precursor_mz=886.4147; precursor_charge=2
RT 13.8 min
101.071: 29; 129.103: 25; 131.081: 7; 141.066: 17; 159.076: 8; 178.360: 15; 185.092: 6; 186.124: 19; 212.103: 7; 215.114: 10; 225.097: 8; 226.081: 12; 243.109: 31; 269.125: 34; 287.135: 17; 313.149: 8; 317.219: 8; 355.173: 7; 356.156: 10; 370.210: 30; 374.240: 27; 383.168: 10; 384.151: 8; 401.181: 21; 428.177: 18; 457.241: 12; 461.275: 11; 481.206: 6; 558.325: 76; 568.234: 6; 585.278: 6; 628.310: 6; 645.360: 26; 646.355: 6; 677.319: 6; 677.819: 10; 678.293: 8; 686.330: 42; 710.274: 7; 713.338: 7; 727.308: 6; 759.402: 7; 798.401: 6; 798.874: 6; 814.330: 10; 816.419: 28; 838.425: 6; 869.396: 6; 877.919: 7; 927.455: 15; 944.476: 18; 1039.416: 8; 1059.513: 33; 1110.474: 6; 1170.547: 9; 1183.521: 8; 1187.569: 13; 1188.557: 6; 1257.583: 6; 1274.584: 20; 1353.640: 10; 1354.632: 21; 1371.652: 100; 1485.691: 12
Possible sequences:
  GTQNPSQDQGNSPSGKGL (about even)
  GTQNPSQDQGNSPSGKGI (about even)
Neutral mass: 1770.815 Da
Ions assigned (top candidate):
101.071 → imm Q
131.081 → a2
141.066 → b2-H2O
159.076 → b2
185.092 → int(PS)
186.124 → int(GK)
212.103 → int(NP)
215.114 → int(QN-CO)
243.109 → int(QN)
269.125 → b3-H2O
287.135 → b3
313.149 → int(PSQ)
317.219 → y3
356.156 → int(GNSP)
370.210 → int(PSGK)
374.240 → y4
383.168 → b4-H2O
384.151 → b4-NH3
401.181 → b4
428.177 → int(PSQD)
461.275 → y5
481.206 → b5-NH3
558.325 → y6
568.234 → b6-NH3
585.278 → y12-H2O++
645.360 → y7
677.319 → y14-H2O++
677.819 → y14-NH3++
686.330 → y14++
759.402 → y8
798.401 → y9-H2O
798.874 → y16-NH3++
816.419 → y9
927.455 → y10-NH3
944.476 → y10
1059.513 → y11
1170.547 → y12-NH3
1187.569 → y12
1257.583 → y13-NH3
1274.584 → y13
1353.640 → y14-H2O
1354.632 → y14-NH3
1371.652 → y14
1485.691 → y15

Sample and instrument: Sample origin: Homo sapiens. The study assesses protamine isoforms and post-translational modifications in human sperm to find how they differ in infertile men with reduced sperm motility or low sperm count. Sperm from fertile normozoospermic men, infertile asthenozoospermic men and infertile oligoasthenoteratozoospermic men were analysed by top-down and bottom-up LC-MS. These bottom-up runs digest gel-isolated protamine bands with trypsin, chymotrypsin or elastase. Conditions of this sample: material: sperm; extract: acid-extracted protamines, gel bands of protamine 1 and 2. The protease here was chymotrypsin. For these measurements the instrument was Orbitrap Fusion Lumos.